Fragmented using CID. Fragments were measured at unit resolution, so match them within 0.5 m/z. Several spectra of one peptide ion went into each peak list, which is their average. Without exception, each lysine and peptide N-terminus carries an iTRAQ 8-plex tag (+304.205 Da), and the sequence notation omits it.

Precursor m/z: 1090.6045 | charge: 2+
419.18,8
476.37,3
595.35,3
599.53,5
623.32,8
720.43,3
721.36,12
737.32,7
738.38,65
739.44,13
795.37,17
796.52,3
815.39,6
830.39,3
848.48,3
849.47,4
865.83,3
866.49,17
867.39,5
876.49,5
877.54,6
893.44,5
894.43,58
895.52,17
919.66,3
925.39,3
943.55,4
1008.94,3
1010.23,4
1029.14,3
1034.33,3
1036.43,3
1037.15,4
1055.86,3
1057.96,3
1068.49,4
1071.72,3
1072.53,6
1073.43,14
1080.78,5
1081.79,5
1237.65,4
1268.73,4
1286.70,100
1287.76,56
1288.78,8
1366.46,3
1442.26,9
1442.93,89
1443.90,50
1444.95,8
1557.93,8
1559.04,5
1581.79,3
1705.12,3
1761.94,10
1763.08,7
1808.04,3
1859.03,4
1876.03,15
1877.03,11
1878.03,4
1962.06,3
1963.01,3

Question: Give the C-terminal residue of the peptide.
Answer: Arginine, symbol R.

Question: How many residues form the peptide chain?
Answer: It contains 17 residues.

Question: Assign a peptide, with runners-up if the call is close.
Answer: NGFDGVPVFQSELLVVR [very strong]

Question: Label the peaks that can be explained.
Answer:
1286.70,y11
1442.93,y13
738.38,b4
894.43,b6
1287.76,y11 isotope
1443.90,y13 isotope
866.49,a6
795.37,b5
895.52,b6 isotope
739.44,b4 isotope
721.36,b4-NH3
1761.94,y16
419.18,b1
623.32,b3
1557.93,y14
1763.08,y16 isotope
877.54,b6-NH3
815.39,y7
876.49,b6-H2O
599.53,y5
1559.04,y14 isotope
943.55,y8
1237.65,b9
1268.73,y11-H2O
720.43,b4-H2O
1581.79,b12
796.52,b5 isotope
476.37,b2
1808.04,b14

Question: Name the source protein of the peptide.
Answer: Protein TIC 22, chloroplastic (TIC22, Q9SZB2), residues 176 to 192.

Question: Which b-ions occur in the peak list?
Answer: b1, b2, b3, b4, b5, b6, b9, b12 and b14.

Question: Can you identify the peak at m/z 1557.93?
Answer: The peak at m/z 1557.93 comes from y14, that is, the last 14 residues (DGVPVFQSELLVVR), charge 1+.